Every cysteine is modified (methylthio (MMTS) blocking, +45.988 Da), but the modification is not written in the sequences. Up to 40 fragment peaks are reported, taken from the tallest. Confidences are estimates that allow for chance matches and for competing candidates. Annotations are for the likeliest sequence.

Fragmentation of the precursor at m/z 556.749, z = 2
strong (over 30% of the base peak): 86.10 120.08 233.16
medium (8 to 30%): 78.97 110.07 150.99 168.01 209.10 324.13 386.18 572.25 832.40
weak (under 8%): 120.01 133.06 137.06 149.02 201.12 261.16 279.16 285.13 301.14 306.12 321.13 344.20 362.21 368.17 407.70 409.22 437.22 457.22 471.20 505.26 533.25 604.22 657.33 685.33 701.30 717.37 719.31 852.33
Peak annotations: immonium L/I (86.10), immonium H (110.07), immonium F (120.08), y1 (168.01), int. HA (209.10), a2 (233.16), b2 (261.16), int. FH (285.13), int. HAD (324.13), b3-H2O (344.20), b3 (362.21), int. TFH-H2O (368.17), int. TFH (386.18), b7-H2O 2+ (407.70), int. HADI (437.22), int. TFHA (457.22), int. FHAD (471.20), int. FTFH (533.25), y5 (604.22), b6 (717.37), b7 (832.40), y7 (852.33)
Rank 1: LFTFHADIC
How sure: likely, 80%
Alternatives: none close
Precursor neutral mass: 1111.483 Da

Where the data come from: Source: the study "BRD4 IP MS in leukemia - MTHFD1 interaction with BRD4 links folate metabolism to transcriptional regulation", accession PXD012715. The biological source of the sample is Homo sapiens. Sample conditions: material: nuclear extract of leukemia cells; extract: BRD4 immunopurification, on-bead digest. The protein sample was treated with trypsin for digestion. Run on Q Exactive, fragmented with HCD.